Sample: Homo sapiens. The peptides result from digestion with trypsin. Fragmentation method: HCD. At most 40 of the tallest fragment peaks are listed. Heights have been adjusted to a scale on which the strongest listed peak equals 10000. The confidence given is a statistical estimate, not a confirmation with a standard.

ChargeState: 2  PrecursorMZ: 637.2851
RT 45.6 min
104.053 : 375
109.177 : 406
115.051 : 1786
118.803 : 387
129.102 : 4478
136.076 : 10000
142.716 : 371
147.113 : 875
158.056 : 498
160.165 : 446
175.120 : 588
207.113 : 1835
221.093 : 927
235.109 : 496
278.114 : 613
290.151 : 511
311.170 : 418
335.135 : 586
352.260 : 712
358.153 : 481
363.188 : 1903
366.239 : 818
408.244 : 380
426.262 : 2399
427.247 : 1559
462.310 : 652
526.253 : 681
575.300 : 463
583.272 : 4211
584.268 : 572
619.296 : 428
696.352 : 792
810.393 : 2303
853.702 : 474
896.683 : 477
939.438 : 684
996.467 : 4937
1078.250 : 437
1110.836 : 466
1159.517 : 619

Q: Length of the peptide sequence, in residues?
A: 11 amino acid residues.

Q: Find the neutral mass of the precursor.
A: Result 1272.556 Da; calc: (m/z − 1.00728) × 2.

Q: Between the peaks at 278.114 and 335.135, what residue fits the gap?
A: A gap of 57.021 fits glycine (G), residue mass 57.021.

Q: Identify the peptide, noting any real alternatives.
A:
1. (carb)-AYGENIGYSEK, probability 0.90

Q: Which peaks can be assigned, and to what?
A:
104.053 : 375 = unknown
109.177 : 406 = unknown
115.051 : 1786 = b1
118.803 : 387 = unknown
129.102 : 4478 = y1-18
136.076 : 10000 = immonium Y
142.716 : 371 = unknown
147.113 : 875 = y1
158.056 : 498 = unknown
160.165 : 446 = unknown
175.120 : 588 = unknown
207.113 : 1835 = unknown
221.093 : 927 = internal YG
235.109 : 496 = unknown
278.114 : 613 = b2
290.151 : 511 = unknown
311.170 : 418 = unknown
335.135 : 586 = b3
352.260 : 712 = unknown
358.153 : 481 = unknown
363.188 : 1903 = y3
366.239 : 818 = unknown
408.244 : 380 = unknown
426.262 : 2399 = unknown
427.247 : 1559 = unknown
462.310 : 652 = unknown
526.253 : 681 = y4
575.300 : 463 = unknown
583.272 : 4211 = y5
584.268 : 572 = unknown
619.296 : 428 = unknown
696.352 : 792 = y6
810.393 : 2303 = y7
853.702 : 474 = unknown
896.683 : 477 = unknown
939.438 : 684 = y8
996.467 : 4937 = y9
1078.250 : 437 = unknown
1110.836 : 466 = unknown
1159.517 : 619 = y10